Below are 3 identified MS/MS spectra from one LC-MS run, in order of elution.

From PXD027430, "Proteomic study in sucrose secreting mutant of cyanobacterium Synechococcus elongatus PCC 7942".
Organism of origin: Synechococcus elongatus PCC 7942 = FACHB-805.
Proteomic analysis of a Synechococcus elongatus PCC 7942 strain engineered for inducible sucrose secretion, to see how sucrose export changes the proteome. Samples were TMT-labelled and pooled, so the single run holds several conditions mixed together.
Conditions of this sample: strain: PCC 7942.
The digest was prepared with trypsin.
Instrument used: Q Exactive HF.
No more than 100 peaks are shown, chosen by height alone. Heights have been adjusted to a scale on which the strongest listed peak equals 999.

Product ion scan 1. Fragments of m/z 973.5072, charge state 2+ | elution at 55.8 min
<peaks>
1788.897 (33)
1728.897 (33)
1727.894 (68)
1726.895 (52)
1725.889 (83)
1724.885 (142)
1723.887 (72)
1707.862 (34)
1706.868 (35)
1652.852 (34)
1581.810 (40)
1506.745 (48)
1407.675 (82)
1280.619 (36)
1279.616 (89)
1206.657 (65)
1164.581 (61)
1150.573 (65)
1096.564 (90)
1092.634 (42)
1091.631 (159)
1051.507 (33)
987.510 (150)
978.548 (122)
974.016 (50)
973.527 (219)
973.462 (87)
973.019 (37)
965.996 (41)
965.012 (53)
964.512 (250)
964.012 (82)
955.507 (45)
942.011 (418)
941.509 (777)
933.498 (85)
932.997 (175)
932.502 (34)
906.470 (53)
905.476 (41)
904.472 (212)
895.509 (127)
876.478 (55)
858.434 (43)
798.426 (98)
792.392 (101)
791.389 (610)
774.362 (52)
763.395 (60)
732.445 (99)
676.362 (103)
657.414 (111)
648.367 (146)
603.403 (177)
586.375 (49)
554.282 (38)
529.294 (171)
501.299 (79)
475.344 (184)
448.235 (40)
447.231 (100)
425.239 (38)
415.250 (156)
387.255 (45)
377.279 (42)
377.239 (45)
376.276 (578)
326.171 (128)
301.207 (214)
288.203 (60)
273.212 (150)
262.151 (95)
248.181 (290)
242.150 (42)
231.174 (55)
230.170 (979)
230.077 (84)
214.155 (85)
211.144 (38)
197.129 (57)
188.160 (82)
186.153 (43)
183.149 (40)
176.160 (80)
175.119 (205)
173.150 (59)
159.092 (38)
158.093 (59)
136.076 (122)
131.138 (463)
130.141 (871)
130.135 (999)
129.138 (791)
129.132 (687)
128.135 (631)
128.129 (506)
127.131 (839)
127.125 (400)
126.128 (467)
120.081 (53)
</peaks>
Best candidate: [TMT6plex]-ANNFDLM[Oxidation]YEQVK[TMT6plex]
Probability: 99%
Calculated monoisotopic mass: 1945.0021 Da
Fragment ions: 120.081 imm. F, 126.128 reporter ion, 127.125 reporter ion, 127.131 reporter ion, 128.129 reporter ion, 128.135 reporter ion, 129.132 reporter ion, 129.138 reporter ion, 130.135 reporter ion, 130.141 reporter ion, 131.138 reporter ion, 136.076 imm. Y, 230.170 intact tag, 231.174 intact tag M+1, 273.212 a1, 301.207 b1, 376.276 y1, 377.279 y1 M+1, 387.255 a2, 415.250 b2, 475.344 y2, 501.299 a3, 529.294 b3, 586.375 y3-17, 603.403 y3, 648.367 a4, 676.362 b4, 732.445 y4, 763.395 a5, 774.362 b5-17, 791.389 b5, 792.392 b5 M+1, 876.478 a6, 895.509 y5, 904.472 b6, 905.476 b6 M+1, 941.509 prec-64^2, 942.011 prec-64^2 M+1, 964.512 prec-18^2, 965.012 prec-18^2 M+1, 978.548 y6-64, 987.510 b7-64, 1051.507 b7, 1091.631 y7-64, 1092.634 y7-64 M+1, 1150.573 b8-64, 1206.657 y8-64, 1279.616 b9-64, 1280.619 b9-64 M+1, 1407.675 b10-64, 1506.745 b11-64, 1581.810 y11-64

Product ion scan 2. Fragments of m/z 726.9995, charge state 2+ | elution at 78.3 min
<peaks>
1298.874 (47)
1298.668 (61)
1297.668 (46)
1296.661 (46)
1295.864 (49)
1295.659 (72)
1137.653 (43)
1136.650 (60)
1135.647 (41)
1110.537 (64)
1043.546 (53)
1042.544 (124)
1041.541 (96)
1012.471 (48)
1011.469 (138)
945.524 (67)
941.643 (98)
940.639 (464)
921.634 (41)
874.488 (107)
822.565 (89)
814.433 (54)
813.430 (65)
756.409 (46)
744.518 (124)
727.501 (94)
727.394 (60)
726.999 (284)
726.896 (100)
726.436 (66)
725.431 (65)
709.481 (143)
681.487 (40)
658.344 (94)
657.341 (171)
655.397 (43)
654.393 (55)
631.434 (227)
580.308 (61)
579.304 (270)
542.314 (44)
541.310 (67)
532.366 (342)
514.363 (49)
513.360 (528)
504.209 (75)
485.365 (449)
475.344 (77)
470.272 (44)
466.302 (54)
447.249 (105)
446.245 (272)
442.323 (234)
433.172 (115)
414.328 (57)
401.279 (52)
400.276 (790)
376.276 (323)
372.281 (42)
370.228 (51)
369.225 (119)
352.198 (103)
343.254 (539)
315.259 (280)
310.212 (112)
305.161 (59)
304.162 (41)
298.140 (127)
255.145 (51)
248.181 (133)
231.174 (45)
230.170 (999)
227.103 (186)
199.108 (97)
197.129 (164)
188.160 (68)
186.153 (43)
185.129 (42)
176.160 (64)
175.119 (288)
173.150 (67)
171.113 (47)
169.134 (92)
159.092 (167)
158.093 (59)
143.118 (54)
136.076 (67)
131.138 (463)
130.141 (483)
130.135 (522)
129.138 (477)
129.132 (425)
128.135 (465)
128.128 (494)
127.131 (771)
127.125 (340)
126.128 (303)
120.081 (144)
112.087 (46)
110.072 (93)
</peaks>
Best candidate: [TMT6plex]-LGIPVIVGVK[TMT6plex]
Probability: 99%
Calculated monoisotopic mass: 1451.9845 Da; Protein match: Pyruvate kinase (Synpcc7942_0098, Q31S39); Protein positions: 548-557
Fragment ions: 126.128 reporter ion, 127.125 reporter ion, 127.131 reporter ion, 128.128 reporter ion, 128.135 reporter ion, 129.132 reporter ion, 129.138 reporter ion, 130.135 reporter ion, 130.141 reporter ion, 131.138 reporter ion, 230.170 intact tag, 231.174 intact tag M+1, 310.212 internal IPV, 315.259 a1, 343.254 b1, 372.281 a2, 376.276 y1, 400.276 b2, 401.279 b2 M+1, 466.302 internal PVIVG, 475.344 y2, 485.365 a3, 513.360 b3, 514.363 b3 M+1, 532.366 y3, 631.434 y4, 681.487 a5, 709.481 b5, 726.999 prec^2, 727.501 prec^2 M+1, 744.518 y5, 822.565 b6, 921.634 b7, 940.639 y7, 941.643 y7 M+1
Likely interfering peptide: [TMT6plex]-TDPNVGLDPEALALATPPR, 3+, precursor 726.06. Ions: 175.119 y1, 369.225 y3, 446.245 b2, 470.272 y4, 541.310 y5, 654.393 y6, 657.341 b4, 725.431 y7, 756.409 b5, 813.430 b6, 1041.541 b8, 1135.647 y11

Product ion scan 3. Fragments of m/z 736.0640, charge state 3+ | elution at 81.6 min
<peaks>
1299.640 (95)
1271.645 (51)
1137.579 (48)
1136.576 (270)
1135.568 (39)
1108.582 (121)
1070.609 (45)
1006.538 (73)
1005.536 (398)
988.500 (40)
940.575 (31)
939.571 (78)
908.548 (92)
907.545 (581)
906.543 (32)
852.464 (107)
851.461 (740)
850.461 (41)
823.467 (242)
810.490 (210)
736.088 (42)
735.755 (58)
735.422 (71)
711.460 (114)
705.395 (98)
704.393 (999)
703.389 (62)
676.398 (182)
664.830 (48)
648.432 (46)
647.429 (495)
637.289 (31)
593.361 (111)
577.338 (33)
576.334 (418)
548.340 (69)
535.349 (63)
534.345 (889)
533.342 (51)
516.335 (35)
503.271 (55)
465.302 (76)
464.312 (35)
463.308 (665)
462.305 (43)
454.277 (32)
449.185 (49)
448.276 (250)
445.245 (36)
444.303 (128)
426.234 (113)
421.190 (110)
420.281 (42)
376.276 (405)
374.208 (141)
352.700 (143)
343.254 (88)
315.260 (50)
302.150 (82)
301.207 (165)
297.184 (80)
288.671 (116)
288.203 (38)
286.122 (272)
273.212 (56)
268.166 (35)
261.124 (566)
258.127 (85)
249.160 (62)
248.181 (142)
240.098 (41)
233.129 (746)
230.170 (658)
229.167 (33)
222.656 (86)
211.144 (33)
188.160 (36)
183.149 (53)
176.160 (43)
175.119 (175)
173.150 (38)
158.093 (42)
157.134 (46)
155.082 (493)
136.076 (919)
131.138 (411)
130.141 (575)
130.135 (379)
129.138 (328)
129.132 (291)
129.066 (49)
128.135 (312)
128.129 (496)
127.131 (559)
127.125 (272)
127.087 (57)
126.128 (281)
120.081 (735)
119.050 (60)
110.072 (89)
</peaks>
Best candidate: [TMT6plex]-AFQQFPGMYPYLASK[TMT6plex]
Probability: 99%
Calculated monoisotopic mass: 2205.1698 Da; Protein match: Photosystem II extrinsic protein U (psbU, Q31M07); Protein positions: 67-81
Fragment ions: 120.081 imm. F, 126.128 reporter ion, 127.087 internal PG-28, 127.125 reporter ion, 127.131 reporter ion, 128.129 reporter ion, 128.135 reporter ion, 129.132 reporter ion, 129.138 reporter ion, 130.135 reporter ion, 130.141 reporter ion, 131.138 reporter ion, 136.076 imm. Y, 155.082 internal PG, 230.170 intact tag, 233.129 internal YP-28, 261.124 internal YP, 273.212 a1, 286.122 internal PGM, 301.207 b1, 302.150 internal FPG, 374.208 internal PYL, 376.276 y1, 420.281 a2, 445.245 internal PYLA, 448.276 b2, 449.185 internal PGMY, 454.277 y6^2, 463.308 y2, 464.312 y2 M+1, 516.335 y3-18, 534.345 y3, 535.349 y3 M+1, 548.340 a3, 576.334 b3, 577.338 b3 M+1, 647.429 y4, 648.432 y4 M+1, 676.398 a4, 704.393 b4, 705.395 b4 M+1, 810.490 y5, 823.467 a5, 851.461 b5, 852.464 b5 M+1, 907.545 y6, 908.548 y6 M+1, 988.500 b7-17, 1005.536 b7, 1006.538 b7 M+1, 1070.609 y7, 1108.582 a8, 1136.576 b8, 1137.579 b8 M+1, 1271.645 a9, 1299.640 b9